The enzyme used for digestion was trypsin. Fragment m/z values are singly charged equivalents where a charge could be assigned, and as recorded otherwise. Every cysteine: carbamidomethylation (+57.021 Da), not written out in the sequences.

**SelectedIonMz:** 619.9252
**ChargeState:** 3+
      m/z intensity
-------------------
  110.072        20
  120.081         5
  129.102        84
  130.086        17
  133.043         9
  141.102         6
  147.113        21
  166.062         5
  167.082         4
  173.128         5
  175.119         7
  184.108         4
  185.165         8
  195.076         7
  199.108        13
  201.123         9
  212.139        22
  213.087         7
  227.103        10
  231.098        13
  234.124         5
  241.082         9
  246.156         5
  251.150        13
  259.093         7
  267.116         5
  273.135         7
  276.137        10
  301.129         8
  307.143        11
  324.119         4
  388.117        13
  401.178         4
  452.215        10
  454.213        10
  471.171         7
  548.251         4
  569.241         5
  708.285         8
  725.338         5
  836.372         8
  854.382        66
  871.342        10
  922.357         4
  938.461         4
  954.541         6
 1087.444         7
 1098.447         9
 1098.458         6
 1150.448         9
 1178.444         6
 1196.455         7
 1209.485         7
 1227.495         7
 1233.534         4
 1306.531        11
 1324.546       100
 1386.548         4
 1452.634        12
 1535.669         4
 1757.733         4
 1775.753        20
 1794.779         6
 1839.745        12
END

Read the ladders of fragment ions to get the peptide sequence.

Taking the precursor at m/z 619.9252 with its charge of 3+, we get a neutral mass of 1856.754 Da.

y series, read from the C-terminus, beginning at water plus a proton (19.018):
y1 147.113: +128.095 = K
y2 307.143: +160.030 = C(+57.02)
y3 454.213: +147.070 = F
y4 569.241: +115.028 = D
y5 725.338: +156.097 = R
y6 854.382: +129.044 = E
y8 1098.447: +244.065 = a gap consistent with D + E
y9 1227.495: +129.048 = E
y10 1324.546: +97.051 = P
y11 1452.634: +128.088 = K
Whole peptide (MH+) minus the last y ion: 405.13 = an open gap

Putting the steps together: [405.13 Da]KPE[244.065 Da]ERDFCK. This is not a full sequence.

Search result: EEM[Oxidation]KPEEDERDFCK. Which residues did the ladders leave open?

405.13 = EEM[Oxidation] (calculated 405.121)
244.065 = ED (calculated 244.070)
Peptide mass: 1856.756 Da (calculated).

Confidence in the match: 99%
What each peak is: 120.08: imm. F, 129.10: y1-H2O, 130.09: y1-NH3, 133.04: imm. C(cam), 147.11: y1, 199.11: internal PE-CO, 227.10: internal PE, 231.10: a2, 241.08: b2-H2O, 259.09: b2, 276.14: internal M[Oxidation]K, 307.14: y2, 388.12: b3-H2O, 401.18: internal DER, 454.21: y3, 471.17: internal PEED, 569.24: y4, 725.34: y5, 836.37: y6-H2O, 854.38: y6, 871.34: b7-H2O, 1098.45: y8, 1209.49: y9-H2O, 1227.50: y9, 1306.53: y10-H2O, 1324.55: y10, 1386.55: b11-H2O, 1452.63: y11